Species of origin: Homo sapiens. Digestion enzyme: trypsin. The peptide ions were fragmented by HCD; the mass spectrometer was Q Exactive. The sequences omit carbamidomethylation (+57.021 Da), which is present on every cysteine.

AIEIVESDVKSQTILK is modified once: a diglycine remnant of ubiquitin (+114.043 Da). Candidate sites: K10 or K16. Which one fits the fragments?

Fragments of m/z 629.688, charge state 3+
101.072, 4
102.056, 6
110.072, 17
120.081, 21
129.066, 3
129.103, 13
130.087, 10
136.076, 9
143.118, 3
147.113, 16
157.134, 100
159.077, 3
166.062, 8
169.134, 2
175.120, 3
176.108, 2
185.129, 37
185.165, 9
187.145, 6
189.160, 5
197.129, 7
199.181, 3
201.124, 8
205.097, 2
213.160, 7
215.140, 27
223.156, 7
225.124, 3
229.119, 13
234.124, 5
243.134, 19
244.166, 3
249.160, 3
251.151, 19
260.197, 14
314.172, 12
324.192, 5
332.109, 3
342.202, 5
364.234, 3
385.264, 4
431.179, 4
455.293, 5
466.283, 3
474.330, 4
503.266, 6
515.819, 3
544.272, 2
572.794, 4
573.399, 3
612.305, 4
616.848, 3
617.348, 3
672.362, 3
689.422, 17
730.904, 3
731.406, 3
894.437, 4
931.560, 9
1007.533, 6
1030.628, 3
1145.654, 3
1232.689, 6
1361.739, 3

Agreement with y1 at 147.113, y2 at 260.197 and y6 at 689.422 is found for K10 but not for K16. The site of modification is K10; the peptide is AIEIVESDVK[GG]SQTILK.

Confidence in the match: 99%
Assignments: 101.072 imm. Q; 102.056 imm. E; 129.103 y1-H2O; 130.087 y1-NH3; 147.113 y1; 157.134 a2; 185.129 b2; 185.165 int. IV-CO; 187.145 y3^2+; 197.129 int. TI-H2O; 201.124 int. VE-CO; 213.160 int. IV; 215.140 int. TI; 225.124 int. IE-H2O; 229.119 int. VE; 243.134 int. IE; 260.197 y2; 314.172 b3; 324.192 int. EIV-H2O; 332.109 int. ESD; 342.202 int. EIV; 431.179 int. VESD; 466.283 y7^2+; 474.330 y4; 515.819 y8^2+; 544.272 int. SDVK[GG]; 616.848 y10^2+; 617.348 y10^2+ 13C; 672.362 y11-H2O^2+; 689.422 y6; 730.904 y12^2+; 731.406 y12^2+ 13C; 931.560 y7; 1030.628 y8; 1145.654 y9; 1232.689 y10; 1361.739 y11